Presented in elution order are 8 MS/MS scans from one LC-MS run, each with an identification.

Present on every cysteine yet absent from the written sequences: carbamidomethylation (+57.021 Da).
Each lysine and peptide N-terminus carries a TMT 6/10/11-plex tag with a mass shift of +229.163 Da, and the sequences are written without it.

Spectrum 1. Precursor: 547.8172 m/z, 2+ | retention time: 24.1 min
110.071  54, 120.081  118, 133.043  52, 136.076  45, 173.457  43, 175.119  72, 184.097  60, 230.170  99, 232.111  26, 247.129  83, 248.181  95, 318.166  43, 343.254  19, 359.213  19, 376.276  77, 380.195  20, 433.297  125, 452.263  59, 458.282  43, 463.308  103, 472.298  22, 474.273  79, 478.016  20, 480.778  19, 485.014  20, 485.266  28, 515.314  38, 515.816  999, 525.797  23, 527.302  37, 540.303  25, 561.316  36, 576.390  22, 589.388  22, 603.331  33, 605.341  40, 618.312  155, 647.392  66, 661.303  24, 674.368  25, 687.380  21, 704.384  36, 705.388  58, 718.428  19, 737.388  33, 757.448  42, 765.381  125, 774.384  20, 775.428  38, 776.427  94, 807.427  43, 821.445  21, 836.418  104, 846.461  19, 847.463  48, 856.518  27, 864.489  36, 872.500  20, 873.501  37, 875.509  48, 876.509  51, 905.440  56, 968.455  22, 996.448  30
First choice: M[Oxidation]LPSFVR - fairly high
Annotated peaks:
m/z 120.081: F immonium
m/z 175.119: y1
m/z 230.170: tag ion
m/z 515.816: precursor-CH4SO^2
m/z 605.341: y5
m/z 674.368: b4
m/z 718.428: y6
m/z 757.448: b5-CH4SO
m/z 821.445: b5
m/z 856.518: b6-CH4SO

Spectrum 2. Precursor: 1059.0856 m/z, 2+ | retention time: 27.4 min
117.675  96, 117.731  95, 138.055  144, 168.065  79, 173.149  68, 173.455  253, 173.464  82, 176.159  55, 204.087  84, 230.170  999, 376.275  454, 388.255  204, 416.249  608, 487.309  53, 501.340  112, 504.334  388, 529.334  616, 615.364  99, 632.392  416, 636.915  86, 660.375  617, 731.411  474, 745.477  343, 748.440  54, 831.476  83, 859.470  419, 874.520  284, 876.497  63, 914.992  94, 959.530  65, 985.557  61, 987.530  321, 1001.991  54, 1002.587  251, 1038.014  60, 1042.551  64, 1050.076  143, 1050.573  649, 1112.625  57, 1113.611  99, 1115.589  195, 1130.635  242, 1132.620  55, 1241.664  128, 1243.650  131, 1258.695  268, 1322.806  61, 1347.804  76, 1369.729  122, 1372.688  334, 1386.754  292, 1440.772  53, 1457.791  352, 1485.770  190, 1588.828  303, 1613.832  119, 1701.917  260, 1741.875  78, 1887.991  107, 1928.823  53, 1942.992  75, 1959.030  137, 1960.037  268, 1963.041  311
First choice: WLMAQQQQELQQK - high
Annotated peaks:
m/z 230.170: tag ion
m/z 376.275: y1
m/z 388.255: a1
m/z 416.249: b1
m/z 487.309: y2-NH3
m/z 501.340: a2
m/z 504.334: y2
m/z 529.334: b2
m/z 615.364: y3-NH3
m/z 632.392: y3
m/z 660.375: b3
m/z 731.411: b4
m/z 745.477: y4
m/z 831.476: a5
m/z 859.470: b5
m/z 874.520: y5
m/z 959.530: a6
m/z 985.557: y6-NH3
m/z 987.530: b6
m/z 1002.587: y6
m/z 1050.076: precursor-H2O^2
m/z 1050.573: precursor-NH3^2
m/z 1112.625: y7-H2O
m/z 1113.611: y7-NH3
m/z 1115.589: b7
m/z 1130.635: y7
m/z 1241.664: y8-NH3
m/z 1243.650: b8
m/z 1258.695: y8
m/z 1369.729: y9-NH3
m/z 1372.688: b9
m/z 1386.754: y9
m/z 1440.772: y10-NH3
m/z 1457.791: y10
m/z 1485.770: b10
m/z 1588.828: y11
m/z 1613.832: b11
m/z 1701.917: y12
m/z 1741.875: b12

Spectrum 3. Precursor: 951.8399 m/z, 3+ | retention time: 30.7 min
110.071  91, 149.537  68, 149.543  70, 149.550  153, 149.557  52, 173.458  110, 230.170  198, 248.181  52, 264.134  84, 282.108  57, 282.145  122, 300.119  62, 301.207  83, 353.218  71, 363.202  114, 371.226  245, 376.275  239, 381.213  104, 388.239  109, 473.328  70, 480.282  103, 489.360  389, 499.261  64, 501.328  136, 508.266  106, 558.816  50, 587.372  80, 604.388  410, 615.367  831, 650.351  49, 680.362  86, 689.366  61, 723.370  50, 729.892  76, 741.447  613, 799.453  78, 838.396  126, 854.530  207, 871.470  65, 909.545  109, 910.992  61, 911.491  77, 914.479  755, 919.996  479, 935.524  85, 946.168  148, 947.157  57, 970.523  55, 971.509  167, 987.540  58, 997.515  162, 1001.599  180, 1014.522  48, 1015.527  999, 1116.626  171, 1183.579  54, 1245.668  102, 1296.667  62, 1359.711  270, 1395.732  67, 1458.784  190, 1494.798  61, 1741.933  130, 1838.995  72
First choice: ASLNPSDTPPSVVNEDFLHDLK - high
Annotated peaks:
m/z 110.071: H immonium
m/z 230.170: tag ion
m/z 264.134: int(PPS-H2O)
m/z 282.108: int(PSD-H2O)
m/z 282.145: int(PPS)
m/z 300.119: int(PSD)
m/z 301.207: b1
m/z 371.226: y4^2
m/z 376.275: y1
m/z 381.213: int(PPSV)
m/z 388.239: b2
m/z 473.328: a3
m/z 480.282: int(PPSVV)
m/z 489.360: y2
m/z 501.328: b3
m/z 558.816: y7^2
m/z 587.372: a4
m/z 604.388: y3
m/z 615.367: b4
m/z 680.362: y9^2
m/z 729.892: y10^2
m/z 741.447: y4
m/z 799.453: b6
m/z 854.530: y5
m/z 871.470: y13^2
m/z 910.992: y14-H2O^2
m/z 911.491: y14-NH3^2
m/z 914.479: b7
m/z 919.996: y14^2
m/z 946.168: precursor-NH3^3
m/z 970.523: y15^2
m/z 997.515: b8-H2O
m/z 1001.599: y6
m/z 1015.527: b8
m/z 1116.626: y7
m/z 1245.668: y8
m/z 1296.667: b11
m/z 1359.711: y9
m/z 1395.732: b12
m/z 1458.784: y10
m/z 1494.798: b13
m/z 1741.933: y13
m/z 1838.995: y14

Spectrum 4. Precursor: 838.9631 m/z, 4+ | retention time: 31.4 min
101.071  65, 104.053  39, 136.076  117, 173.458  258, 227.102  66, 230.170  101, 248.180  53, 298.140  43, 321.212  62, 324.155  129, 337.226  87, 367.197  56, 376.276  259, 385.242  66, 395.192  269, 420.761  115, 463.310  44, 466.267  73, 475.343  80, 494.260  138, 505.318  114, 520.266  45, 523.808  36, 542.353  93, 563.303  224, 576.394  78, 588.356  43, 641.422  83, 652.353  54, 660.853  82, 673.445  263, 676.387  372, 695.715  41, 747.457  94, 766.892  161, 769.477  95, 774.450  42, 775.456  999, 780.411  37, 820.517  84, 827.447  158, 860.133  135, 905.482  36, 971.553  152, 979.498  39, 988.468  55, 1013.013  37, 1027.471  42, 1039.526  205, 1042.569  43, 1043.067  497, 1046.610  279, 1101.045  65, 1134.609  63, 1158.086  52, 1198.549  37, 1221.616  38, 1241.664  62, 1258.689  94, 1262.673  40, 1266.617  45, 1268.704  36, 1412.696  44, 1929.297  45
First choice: AFDLVPPEAVPEQKDPDPEFPTVK - fairly high
Annotated peaks:
m/z 101.071: Q immonium
m/z 227.102: int(PE)
m/z 230.170: tag ion
m/z 298.140: int(PEA)
m/z 324.155: int(PPE)
m/z 337.226: y4^2
m/z 376.276: y1
m/z 395.192: int(PPEA)
m/z 475.343: y2
m/z 494.260: int(PPEAV)
m/z 523.808: y7^2
m/z 563.303: b3
m/z 576.394: y3
m/z 673.445: y4
m/z 676.387: b4
m/z 695.715: y14^3
m/z 747.457: a5
m/z 775.456: b5
m/z 820.517: y5
m/z 827.447: int(PEQKD)
m/z 860.133: y19^3
m/z 1043.067: y14^2
m/z 1046.610: y7
m/z 1241.664: y9-NH3
m/z 1258.689: y9
m/z 1268.704: b10
Probable second peptide in the scan: LQAVQAMYQISQEEHSQLQEQM[Oxidation]EK, charge 4, m/z 838.43; its peaks: y2 505.318, b3 542.353, b4 641.422, y3 652.353, b5 769.477, y4 780.411, b7 971.553, b9 1262.673

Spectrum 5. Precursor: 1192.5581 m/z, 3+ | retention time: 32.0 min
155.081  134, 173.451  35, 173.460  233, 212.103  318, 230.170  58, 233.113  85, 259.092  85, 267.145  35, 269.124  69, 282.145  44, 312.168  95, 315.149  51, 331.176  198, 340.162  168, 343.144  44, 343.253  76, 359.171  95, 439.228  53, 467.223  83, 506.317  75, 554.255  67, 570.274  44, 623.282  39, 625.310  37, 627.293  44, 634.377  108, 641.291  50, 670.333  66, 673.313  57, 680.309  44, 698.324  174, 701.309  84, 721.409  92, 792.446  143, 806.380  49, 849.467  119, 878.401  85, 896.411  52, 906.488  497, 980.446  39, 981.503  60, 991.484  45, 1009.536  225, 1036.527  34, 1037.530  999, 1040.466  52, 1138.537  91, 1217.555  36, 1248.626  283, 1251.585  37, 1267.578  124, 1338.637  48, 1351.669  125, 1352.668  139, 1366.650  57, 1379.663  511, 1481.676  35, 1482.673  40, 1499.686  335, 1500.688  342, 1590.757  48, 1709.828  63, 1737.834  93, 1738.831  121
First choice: LYQSAGGMPGGMPGGFPGGGAPPSGGASSGPTIEEVD - fairly high
Annotated peaks:
m/z 155.081: int(PG)
m/z 212.103: int(PGG)
m/z 230.170: tag ion
m/z 233.113: y2
m/z 259.092: int(EE)
m/z 269.124: int(PGGG)
m/z 282.145: int(PPS)
m/z 340.162: int(PGGGA)
m/z 343.144: int(GGMP)
m/z 343.253: b1
m/z 359.171: int(PGGF)
m/z 467.223: int(PPSGGA)
m/z 506.317: b2
m/z 570.274: int(PTIEE)
m/z 634.377: b3
m/z 721.409: b4
m/z 792.446: b5
m/z 849.467: b6
m/z 906.488: b7
m/z 1009.536: a8
m/z 1037.530: b8
m/z 1248.626: b11
m/z 1351.669: a12
m/z 1352.668: a12 M+1
m/z 1379.663: b12
m/z 1481.676: y16-H2O
m/z 1482.673: y16-H2O M+1
m/z 1499.686: y16
m/z 1500.688: y16 M+1
m/z 1590.757: b15
m/z 1709.828: a16
m/z 1737.834: b16
m/z 1738.831: b16 M+1

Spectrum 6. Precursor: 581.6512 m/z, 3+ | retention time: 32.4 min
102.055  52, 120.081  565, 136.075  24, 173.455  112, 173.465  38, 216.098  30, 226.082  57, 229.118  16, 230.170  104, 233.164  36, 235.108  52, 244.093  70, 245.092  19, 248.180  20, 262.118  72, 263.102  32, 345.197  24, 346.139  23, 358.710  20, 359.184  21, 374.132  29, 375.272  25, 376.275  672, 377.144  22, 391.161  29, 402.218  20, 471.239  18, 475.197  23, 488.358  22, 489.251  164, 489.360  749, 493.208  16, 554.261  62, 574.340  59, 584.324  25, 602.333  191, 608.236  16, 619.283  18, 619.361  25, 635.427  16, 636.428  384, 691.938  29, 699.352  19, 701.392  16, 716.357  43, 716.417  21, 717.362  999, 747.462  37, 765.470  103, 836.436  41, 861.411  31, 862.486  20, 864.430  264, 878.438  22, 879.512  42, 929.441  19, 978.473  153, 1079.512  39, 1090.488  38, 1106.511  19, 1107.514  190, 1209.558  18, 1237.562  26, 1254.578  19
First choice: DGSIDFNEFLK - high
Annotated peaks:
m/z 102.055: E immonium
m/z 120.081: F immonium
m/z 216.098: int(NE-CO)
m/z 226.082: int(NE-H2O)
m/z 229.118: int(ID)
m/z 230.170: tag ion
m/z 235.108: int(DF-CO)
m/z 244.093: int(NE)
m/z 262.118: int(FN)
m/z 263.102: int(DF)
m/z 345.197: b1
m/z 376.275: y1
m/z 377.144: int(DFN)
m/z 391.161: int(FNE)
m/z 402.218: b2
m/z 471.239: b3-H2O
m/z 489.251: b3
m/z 489.360: y2
m/z 574.340: a4
m/z 584.324: b4-H2O
m/z 602.333: b4
m/z 636.428: y3
m/z 699.352: b5-H2O
m/z 717.362: b5
m/z 747.462: y4-H2O
m/z 765.470: y4
m/z 836.436: a6
m/z 862.486: y5-NH3
m/z 864.430: b6
m/z 879.512: y5
m/z 978.473: b7
m/z 1079.512: a8
m/z 1090.488: b8-NH3
m/z 1107.514: b8
m/z 1237.562: b9-NH3
m/z 1254.578: b9

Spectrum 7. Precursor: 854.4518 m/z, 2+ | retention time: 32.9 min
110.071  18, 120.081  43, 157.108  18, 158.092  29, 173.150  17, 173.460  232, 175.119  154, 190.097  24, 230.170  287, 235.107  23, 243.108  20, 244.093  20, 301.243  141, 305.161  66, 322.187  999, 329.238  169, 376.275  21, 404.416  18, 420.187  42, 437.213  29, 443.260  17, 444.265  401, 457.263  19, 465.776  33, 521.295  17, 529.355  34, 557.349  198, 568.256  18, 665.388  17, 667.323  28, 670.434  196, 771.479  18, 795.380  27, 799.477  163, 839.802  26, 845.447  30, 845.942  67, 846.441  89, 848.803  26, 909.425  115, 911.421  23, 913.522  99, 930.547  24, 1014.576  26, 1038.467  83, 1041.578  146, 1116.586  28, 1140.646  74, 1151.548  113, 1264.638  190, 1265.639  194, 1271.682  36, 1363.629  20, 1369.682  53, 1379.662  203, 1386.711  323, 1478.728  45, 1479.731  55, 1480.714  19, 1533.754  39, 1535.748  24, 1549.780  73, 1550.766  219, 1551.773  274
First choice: VDIIENQVMDFR - high
Annotated peaks:
m/z 120.081: F immonium
m/z 157.108: y1-H2O
m/z 158.092: y1-NH3
m/z 175.119: y1
m/z 230.170: tag ion
m/z 243.108: int(NQ)
m/z 244.093: int(EN)
m/z 301.243: a1
m/z 305.161: y2-NH3
m/z 322.187: y2
m/z 329.238: b1
m/z 420.187: y3-NH3
m/z 437.213: y3
m/z 444.265: b2
m/z 529.355: a3
m/z 557.349: b3
m/z 568.256: y4
m/z 667.323: y5
m/z 670.434: b4
m/z 771.479: a5
m/z 795.380: y6
m/z 799.477: b5
m/z 845.447: precursor-H2O^2
m/z 845.942: precursor-NH3^2
m/z 846.441: precursor-NH3^2 M+1
m/z 909.425: y7
m/z 913.522: b6
m/z 1038.467: y8
m/z 1041.578: b7
m/z 1140.646: b8
m/z 1151.548: y9
m/z 1264.638: y10
m/z 1265.639: y10 M+1
m/z 1271.682: b9
m/z 1369.682: b10-NH3
m/z 1379.662: y11
m/z 1386.711: b10

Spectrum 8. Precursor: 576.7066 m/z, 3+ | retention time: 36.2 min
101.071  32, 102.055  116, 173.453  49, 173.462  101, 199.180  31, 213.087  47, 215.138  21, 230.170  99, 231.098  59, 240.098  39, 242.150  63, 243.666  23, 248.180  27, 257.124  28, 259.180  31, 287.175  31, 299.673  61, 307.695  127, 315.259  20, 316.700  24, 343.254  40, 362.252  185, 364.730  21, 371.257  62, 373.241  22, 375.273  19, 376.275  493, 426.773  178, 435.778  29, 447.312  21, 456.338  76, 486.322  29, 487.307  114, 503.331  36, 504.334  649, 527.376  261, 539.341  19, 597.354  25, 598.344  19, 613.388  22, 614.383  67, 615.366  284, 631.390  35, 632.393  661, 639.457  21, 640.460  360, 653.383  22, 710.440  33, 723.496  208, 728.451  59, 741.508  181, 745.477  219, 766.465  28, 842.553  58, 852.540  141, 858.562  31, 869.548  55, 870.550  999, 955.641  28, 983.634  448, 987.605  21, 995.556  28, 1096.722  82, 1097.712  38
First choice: LLAITELLQQK - high
Annotated peaks:
m/z 101.071: Q immonium
m/z 102.055: E immonium
m/z 213.087: int(TE-H2O)
m/z 215.138: int(IT)
m/z 230.170: tag ion
m/z 231.098: int(TE)
m/z 242.150: int(LQ)
m/z 257.124: int(QQ)
m/z 315.259: a1
m/z 316.700: y3^2
m/z 343.254: b1
m/z 364.730: y4-NH3^2
m/z 373.241: y4^2
m/z 376.275: y1
m/z 456.338: b2
m/z 486.322: y2-H2O
m/z 487.307: y2-NH3
m/z 504.334: y2
m/z 527.376: b3
m/z 614.383: y3-H2O
m/z 615.366: y3-NH3
m/z 632.393: y3
m/z 640.460: b4
m/z 723.496: b5-H2O
m/z 728.451: y4-NH3
m/z 741.508: b5
m/z 745.477: y4
m/z 842.553: a6
m/z 852.540: b6-H2O
m/z 858.562: y5
m/z 870.550: b6
m/z 955.641: a7
m/z 983.634: b7
m/z 987.605: y6
m/z 1096.722: b8

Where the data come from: The specimen is from Homo sapiens. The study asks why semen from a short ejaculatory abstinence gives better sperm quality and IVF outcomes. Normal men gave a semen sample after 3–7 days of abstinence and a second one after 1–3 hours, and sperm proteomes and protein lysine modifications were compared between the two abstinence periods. Sperm proteins digested with trypsin; label-free LC-MS/MS proteomics and analysis of lysine modifications (trimethyl, butyryl, propionyl, malonyl). Conditions of this sample: material: sperm from semen; clinical group: normal. The digestion used trypsin. Spectra were recorded on Orbitrap Fusion using HCD fragmentation.